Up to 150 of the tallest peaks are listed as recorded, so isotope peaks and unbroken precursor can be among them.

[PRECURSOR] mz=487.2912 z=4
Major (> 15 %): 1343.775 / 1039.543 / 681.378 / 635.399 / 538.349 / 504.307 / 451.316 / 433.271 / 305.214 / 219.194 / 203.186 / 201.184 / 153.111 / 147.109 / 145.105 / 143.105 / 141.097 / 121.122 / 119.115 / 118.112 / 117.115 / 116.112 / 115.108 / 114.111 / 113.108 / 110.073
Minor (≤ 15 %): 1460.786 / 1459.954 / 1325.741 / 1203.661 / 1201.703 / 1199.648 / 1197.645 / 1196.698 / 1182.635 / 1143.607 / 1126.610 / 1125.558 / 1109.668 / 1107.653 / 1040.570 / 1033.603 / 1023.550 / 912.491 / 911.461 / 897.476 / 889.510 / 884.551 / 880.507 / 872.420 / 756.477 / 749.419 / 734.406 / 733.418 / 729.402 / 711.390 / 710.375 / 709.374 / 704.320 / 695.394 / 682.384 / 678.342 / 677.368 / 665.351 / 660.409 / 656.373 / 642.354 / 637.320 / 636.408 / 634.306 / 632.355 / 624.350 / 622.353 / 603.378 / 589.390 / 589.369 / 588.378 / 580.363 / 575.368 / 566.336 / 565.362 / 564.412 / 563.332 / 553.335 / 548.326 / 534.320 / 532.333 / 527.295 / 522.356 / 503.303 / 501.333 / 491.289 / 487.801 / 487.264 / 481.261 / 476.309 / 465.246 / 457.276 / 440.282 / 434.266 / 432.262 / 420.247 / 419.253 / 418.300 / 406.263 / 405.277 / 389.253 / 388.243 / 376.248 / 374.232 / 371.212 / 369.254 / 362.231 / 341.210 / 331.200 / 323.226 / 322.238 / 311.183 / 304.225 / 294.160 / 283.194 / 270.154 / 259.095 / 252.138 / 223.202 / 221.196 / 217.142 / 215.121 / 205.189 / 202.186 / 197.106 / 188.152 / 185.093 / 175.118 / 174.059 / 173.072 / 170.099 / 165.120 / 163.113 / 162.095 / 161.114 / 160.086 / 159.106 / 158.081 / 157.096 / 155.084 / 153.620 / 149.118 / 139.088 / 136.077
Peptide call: (+304.21)-QAVPGRPGPFPSK(+304.21) 0.99
Monoisotopic mass: 1945.1359 Da
Precursor error: -0.1 ppm
Protein match: Protein PRRC2C (PRRC2C, Q9Y520)
Residues: 423-435
Precursor neutral mass: 1945.136 Da
Stretches of unproven order: P4-R6, P7-G8, P9-F10
What each peak is:
- 113.108: reporter ion
- 114.111: reporter ion
- 115.108: reporter ion
- 116.112: reporter ion
- 117.115: reporter ion
- 118.112: reporter ion
- 119.115: reporter ion
- 121.122: reporter ion
- 305.214: cleaved tag
- 311.183: int. PGR
- 405.277: a1
- 433.271: b1
- 451.316: y1
- 457.276: b6 2+
- 476.309: a2
- 504.307: b2
- 534.320: b8 2+
- 538.349: y2
- 603.378: b3
- 635.399: y3
- 636.408: y3 M+1
- 656.373: b10 2+
- 1033.603: y7
- 1325.741: y10-H2O
- 1343.775: y10

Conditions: The sample was obtained from Homo sapiens. Experimental condition: strain: Calu-3; material: cells. Proteins were digested with trypsin. Instrument of acquisition: TripleTOF 5600.